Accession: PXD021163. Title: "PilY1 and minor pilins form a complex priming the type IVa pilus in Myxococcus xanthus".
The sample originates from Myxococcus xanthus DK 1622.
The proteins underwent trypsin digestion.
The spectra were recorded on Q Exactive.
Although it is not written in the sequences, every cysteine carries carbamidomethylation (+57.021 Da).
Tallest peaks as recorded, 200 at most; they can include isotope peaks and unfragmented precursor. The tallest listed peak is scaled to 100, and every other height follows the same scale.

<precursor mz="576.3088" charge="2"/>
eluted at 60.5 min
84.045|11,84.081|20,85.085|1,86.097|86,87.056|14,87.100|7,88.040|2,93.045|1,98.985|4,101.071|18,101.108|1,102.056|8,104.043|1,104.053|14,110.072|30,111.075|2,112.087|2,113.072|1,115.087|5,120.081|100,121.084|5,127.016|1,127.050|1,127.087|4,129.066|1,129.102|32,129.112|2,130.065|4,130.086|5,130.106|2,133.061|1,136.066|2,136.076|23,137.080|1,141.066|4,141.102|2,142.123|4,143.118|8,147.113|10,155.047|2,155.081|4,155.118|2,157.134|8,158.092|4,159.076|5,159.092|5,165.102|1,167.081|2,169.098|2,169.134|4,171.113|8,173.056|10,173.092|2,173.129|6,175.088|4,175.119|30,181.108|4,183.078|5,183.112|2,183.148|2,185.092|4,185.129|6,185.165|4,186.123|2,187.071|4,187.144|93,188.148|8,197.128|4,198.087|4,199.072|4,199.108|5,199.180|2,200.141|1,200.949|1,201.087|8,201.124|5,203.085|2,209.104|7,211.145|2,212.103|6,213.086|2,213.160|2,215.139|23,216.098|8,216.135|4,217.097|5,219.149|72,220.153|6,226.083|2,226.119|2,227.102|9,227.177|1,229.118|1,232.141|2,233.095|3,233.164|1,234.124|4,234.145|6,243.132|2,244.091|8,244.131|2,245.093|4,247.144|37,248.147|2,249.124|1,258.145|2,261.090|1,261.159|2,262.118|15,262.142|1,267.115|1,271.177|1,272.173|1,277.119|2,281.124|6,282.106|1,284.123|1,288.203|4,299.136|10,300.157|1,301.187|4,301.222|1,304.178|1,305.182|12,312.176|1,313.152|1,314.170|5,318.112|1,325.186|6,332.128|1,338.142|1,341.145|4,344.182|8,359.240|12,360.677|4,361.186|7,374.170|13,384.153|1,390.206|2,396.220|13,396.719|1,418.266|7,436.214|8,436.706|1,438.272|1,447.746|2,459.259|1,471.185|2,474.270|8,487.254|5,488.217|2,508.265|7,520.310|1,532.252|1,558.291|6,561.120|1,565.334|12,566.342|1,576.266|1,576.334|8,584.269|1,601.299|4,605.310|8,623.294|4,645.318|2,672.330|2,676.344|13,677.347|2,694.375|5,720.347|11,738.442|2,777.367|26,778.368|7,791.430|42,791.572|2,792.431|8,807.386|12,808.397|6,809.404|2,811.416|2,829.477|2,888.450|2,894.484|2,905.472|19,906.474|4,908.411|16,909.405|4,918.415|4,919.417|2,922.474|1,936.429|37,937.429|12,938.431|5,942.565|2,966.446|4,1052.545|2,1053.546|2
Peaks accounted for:
F immonium	120.08
L/I immonium	86.10
a(2)	219.15
y(7)	791.43
b(2)	247.14
y(1)-H2O	129.10
K-NH3 immonium	84.08
y(8)	905.47
N immonium	87.06
int PEF	374.17
y(7) 2+	396.22
y(3)	305.18
y(5)	565.33
E-H2O immonium	84.05
y(1)	147.11
y(7) isotope	792.43
E immonium	102.06
b(3)	361.19
L/I immonium isotope	87.10
y(4)	418.27
int PEFLA	558.29
y(2)	234.15
a(2) isotope	220.15
y(1)-NH3	130.09
y(6)	694.38
F immonium isotope	121.08
int PEFL	487.25
y(2)-H2O	216.14
y(8) isotope	906.47
int NPE	341.15
int FNPE	488.22
y(8)-NH3	888.45
b(2) isotope	248.15
y(9) isotope	1053.55
y(9)	1052.55
y(5) isotope	566.34
y(7) 2+ isotope	396.72
K immonium	101.11
K-NH3 immonium isotope	85.09
Best candidate: VFNPEFLASK, very strong
Modified residues: none; Chemical formula: C55H82N12O15; Theoretical neutral mass: 1150.6023 Da; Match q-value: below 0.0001; Protein match: Cysteine synthase (MXAN_4171, Q1D4S7); Taxon: Myxococcus xanthus
Probable co-eluting peptide: TIEMAMDALR [z=2] - y(1) 175.12, b(2) 215.14, y(2) 288.20, b(3) 344.18, y(3) 359.24, y(4) 474.27, y(5) 605.31, y(6) 676.34, y(7) 807.39, y(8) 936.43